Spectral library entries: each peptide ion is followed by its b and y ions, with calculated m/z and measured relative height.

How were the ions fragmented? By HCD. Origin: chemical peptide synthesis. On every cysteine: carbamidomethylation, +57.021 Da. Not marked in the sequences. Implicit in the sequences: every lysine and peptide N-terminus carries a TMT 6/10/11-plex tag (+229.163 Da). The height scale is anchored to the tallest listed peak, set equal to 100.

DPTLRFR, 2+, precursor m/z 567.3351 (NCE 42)
BEGIN PEAKS
175.119  29 <y1>
296.190  1 <y4 2+>
322.187  12 <y2>
345.197  100 <b1>
346.714  1 <y5 2+>
395.240  45 <y6 2+>
406.745  8 <b5 2+>
442.250  3 <b2>
478.288  2 <y3>
480.279  2 <b6 2+>
543.298  17 <b3>
591.373  1 <y4>
656.382  9 <b4>
692.420  2 <y5>
789.473  32 <y6>
END PEAKS

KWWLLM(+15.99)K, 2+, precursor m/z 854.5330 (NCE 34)
BEGIN PEAKS
376.276  64 <y1>
523.311  17 <y2>
536.839  16 <b4 2+>
587.428  100 <b1>
593.381  22 <b5 2+>
636.395  15 <y3>
749.479  12 <y4>
773.507  51 <b2>
935.559  11 <y5>
959.587  38 <b3>
1072.671  42 <b4>
1121.638  19 <y6>
1185.755  36 <b5>
END PEAKS

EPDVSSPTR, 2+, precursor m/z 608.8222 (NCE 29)
BEGIN PEAKS
175.119  14 <y1>
359.213  72 <b1>
373.219  5 <y3>
460.251  2 <y4>
547.283  3 <y5>
571.292  94 <b3>
646.352  100 <y6>
670.361  7 <b4>
757.393  9 <b5>
844.425  29 <b6>
858.432  77 <y8>
1042.525  12 <b8>
END PEAKS

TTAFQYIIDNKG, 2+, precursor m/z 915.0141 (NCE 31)
BEGIN PEAKS
331.218  27 <b1>
432.266  25 <b2>
433.297  14 <y2>
503.303  37 <b3>
547.340  100 <y3>
590.332  3 <y8 2+>
650.371  28 <b4>
662.367  29 <y4>
775.451  32 <y5>
778.430  37 <b5>
877.498  26 <b11 2+>
888.535  22 <y6>
941.493  27 <b6>
1051.599  18 <y7>
1054.577  19 <b7>
1167.661  9 <b8>
1179.657  8 <y8>
1282.688  18 <b9>
1326.725  7 <y9>
1396.731  1 <b10>
1397.763  4 <y10>
1498.810  2 <y11>
END PEAKS

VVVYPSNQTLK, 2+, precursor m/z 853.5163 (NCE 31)
BEGIN PEAKS
329.239  51 <b1>
376.276  26 <y1>
428.307  54 <b2>
489.360  11 <y2>
508.801  8 <y7 2+>
527.375  78 <b3>
590.332  4 <y8 2+>
690.439  77 <b4>
718.466  6 <y4>
832.509  6 <y5>
874.524  3 <b6>
919.541  6 <y6>
988.567  3 <b7>
1016.594  100 <y7>
1116.625  4 <b8>
1179.657  45 <y8>
1217.673  4 <b9>
1278.725  27 <y9>
1330.757  5 <b10>
1377.794  26 <y10>
END PEAKS

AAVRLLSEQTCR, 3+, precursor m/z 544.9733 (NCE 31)
BEGIN PEAKS
175.119  69 <y1>
301.207  10 <b1>
314.211  78 <b4 2+>
335.150  14 <y2>
372.244  27 <b2>
390.669  5 <y6 2+>
427.295  16 <b6 2+>
436.197  17 <y3>
447.211  2 <y7 2+>
470.811  14 <b7 2+>
471.313  27 <b3>
535.332  86 <b8 2+>
564.256  56 <y4>
599.361  72 <b9 2+>
649.885  71 <b10 2+>
666.856  18 <y11 2+>
693.298  27 <y5>
729.900  57 <b11 2+>
780.331  100 <y6>
893.415  37 <y7>
1006.499  33 <y8>
END PEAKS

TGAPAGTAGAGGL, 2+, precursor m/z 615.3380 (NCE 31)
BEGIN PEAKS
132.102  45 <y1>
189.123  40 <y2>
246.145  50 <y3>
317.182  20 <y4>
331.218  8 <b1>
374.203  35 <y5>
388.239  8 <b2>
445.241  20 <y6>
459.276  100 <b3>
556.329  5 <b4>
603.310  2 <y8>
627.366  62 <b5>
684.388  55 <b6>
771.400  8 <y10>
785.435  68 <b7>
856.473  62 <b8>
913.494  42 <b9>
984.531  30 <b10>
1041.553  10 <b11>
1098.574  10 <b12>
END PEAKS